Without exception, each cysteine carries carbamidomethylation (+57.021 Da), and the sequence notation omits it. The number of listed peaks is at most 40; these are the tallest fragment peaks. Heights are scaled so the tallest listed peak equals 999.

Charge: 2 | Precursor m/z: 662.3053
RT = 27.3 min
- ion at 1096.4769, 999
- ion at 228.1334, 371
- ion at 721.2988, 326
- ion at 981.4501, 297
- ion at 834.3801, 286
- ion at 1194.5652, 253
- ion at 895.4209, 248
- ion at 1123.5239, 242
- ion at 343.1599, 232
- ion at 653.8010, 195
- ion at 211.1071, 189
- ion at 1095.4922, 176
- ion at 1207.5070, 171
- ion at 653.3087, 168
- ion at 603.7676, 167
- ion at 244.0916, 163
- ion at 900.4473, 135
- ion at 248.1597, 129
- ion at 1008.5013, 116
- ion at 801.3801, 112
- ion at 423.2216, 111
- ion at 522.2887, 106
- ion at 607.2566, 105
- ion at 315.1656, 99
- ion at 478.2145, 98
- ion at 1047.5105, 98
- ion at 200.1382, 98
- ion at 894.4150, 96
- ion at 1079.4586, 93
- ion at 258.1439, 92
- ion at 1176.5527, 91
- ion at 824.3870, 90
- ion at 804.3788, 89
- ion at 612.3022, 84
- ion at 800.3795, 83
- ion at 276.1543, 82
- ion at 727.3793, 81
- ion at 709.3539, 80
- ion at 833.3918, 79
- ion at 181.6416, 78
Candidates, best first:
- VQDFLNEN(deam)DTK: 95%
Mods: deamidation on N8
Theoretical neutral mass: 1322.5990 Da
Matched intensity: 56%
Bond coverage: 7 of 10
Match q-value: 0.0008
Organism: Saccharomyces cerevisiae
Order taken from the database: V1-Q2, N8-D9, T10-K11
What each peak is:
- ion at 1096.4769, 999 <y(9)>
- ion at 228.1334, 371 <b(2)>
- ion at 721.2988, 326 <y(6)>
- ion at 981.4501, 297 <y(8)>
- ion at 834.3801, 286 <y(7)>
- ion at 1194.5652, 253 <?>
- ion at 895.4209, 248 <?>
- ion at 1123.5239, 242 <?>
- ion at 343.1599, 232 <b(3)>
- ion at 653.8010, 195 <?>
- ion at 211.1071, 189 <b(2)-NH3>
- ion at 1095.4922, 176 <?>
- ion at 1207.5070, 171 <y(10)-NH3>
- ion at 653.3087, 168 <?>
- ion at 603.7676, 167 <y(10)-H2O++>
- ion at 244.0916, 163 <int(QD)>
- ion at 900.4473, 135 <?>
- ion at 248.1597, 129 <y(2)>
- ion at 1008.5013, 116 <?>
- ion at 801.3801, 112 <?>
- ion at 423.2216, 111 <?>
- ion at 522.2887, 106 <?>
- ion at 607.2566, 105 <y(5)>
- ion at 315.1656, 99 <a(3)>
- ion at 478.2145, 98 <y(4)>
- ion at 1047.5105, 98 <?>
- ion at 200.1382, 98 <a(2)>
- ion at 894.4150, 96 <?>
- ion at 1079.4586, 93 <y(9)-NH3>
- ion at 258.1439, 92 <?>
- ion at 1176.5527, 91 <?>
- ion at 824.3870, 90 <?>
- ion at 804.3788, 89 <?>
- ion at 612.3022, 84 <?>
- ion at 800.3795, 83 <?>
- ion at 276.1543, 82 <?>
- ion at 727.3793, 81 <?>
- ion at 709.3539, 80 <?>
- ion at 833.3918, 79 <?>
- ion at 181.6416, 78 <?>

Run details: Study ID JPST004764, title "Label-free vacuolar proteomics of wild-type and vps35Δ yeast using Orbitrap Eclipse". Derived from Saccharomyces cerevisiae. The sample: strain: BY4741; material: isolated vacuoles; genotype: vps35 deletion; time: stationary phase. Peptides were produced with trypsin as the protease. Measured on Orbitrap Eclipse (HCD).